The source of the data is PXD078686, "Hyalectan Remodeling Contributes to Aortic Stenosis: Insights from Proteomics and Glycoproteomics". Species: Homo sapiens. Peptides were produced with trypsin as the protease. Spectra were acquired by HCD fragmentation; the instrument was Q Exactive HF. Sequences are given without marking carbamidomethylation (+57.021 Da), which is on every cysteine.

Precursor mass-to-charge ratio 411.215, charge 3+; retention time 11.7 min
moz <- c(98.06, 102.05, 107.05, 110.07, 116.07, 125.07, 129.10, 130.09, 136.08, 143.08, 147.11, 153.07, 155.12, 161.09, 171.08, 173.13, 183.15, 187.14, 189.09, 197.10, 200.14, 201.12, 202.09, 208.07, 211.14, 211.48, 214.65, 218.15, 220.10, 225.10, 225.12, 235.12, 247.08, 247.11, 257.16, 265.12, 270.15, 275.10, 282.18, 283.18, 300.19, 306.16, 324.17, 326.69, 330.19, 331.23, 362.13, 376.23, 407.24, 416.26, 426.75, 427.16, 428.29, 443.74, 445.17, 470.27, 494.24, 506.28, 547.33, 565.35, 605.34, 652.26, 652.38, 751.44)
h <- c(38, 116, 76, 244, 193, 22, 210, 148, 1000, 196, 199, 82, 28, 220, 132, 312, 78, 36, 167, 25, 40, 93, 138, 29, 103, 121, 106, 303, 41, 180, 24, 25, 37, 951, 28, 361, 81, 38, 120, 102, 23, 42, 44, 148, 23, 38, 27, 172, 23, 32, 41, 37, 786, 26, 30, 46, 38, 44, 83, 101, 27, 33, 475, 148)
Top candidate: EYSTVSHPIAK, 99%
Molecular formula: C55H86N14O18; Monoisotopic mass: 1230.6245 Da; Share of listed intensity explained: 68%; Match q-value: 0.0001; Taxon: Homo sapiens
Identified fragments: a1 = 102.05, immonium H = 110.07, y1-H2O = 129.10, y1-NH3 = 130.09, immonium Y = 136.08, y1 = 147.11, int ST-CO = 161.09, int ST-H2O = 171.08, int PI-CO = 183.15, int ST = 189.09, int SH-CO = 197.10, y2-H2O = 200.14, y2-NH3 = 201.12, int PI = 211.14, y4^2 = 214.65, y2 = 218.15, int SH = 225.10, int HP = 235.12, a2 = 265.12, b2-H2O = 275.10, int PIA = 282.18, y5^2 = 283.18, int VSH-H2O = 306.16, int VSH = 324.17, y6^2 = 326.69, y3 = 331.23, b3-H2O = 362.13, y7^2 = 376.23, y8^2 = 426.75, y4 = 428.29, y9^2 = 470.27, y5 = 565.35, y6 = 652.38, y7 = 751.44